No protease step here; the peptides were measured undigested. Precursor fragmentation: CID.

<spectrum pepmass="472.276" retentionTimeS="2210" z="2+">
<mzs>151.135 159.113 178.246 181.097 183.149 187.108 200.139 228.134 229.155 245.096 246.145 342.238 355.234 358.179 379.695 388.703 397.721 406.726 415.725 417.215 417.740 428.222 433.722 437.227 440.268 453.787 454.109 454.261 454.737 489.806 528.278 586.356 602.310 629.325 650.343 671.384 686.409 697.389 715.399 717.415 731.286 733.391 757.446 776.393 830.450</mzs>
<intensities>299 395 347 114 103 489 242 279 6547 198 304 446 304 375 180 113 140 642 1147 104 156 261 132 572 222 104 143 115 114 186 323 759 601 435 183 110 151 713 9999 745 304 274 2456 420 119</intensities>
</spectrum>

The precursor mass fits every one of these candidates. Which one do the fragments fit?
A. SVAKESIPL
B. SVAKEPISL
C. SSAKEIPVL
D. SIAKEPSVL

Result: A, SVAKESIPL. Per candidate, the matched b and y ions number 8 for A, 4 for B, 1 for C and 1 for D.

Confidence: high
Fragment annotation:
159.113,a2
187.108,b2
200.139,internal AK
229.155,y2
342.238,y3
397.721,b8-H2O++
406.726,b8++
602.310,b6
686.409,y6
697.389,b7-H2O
715.399,b7
757.446,y7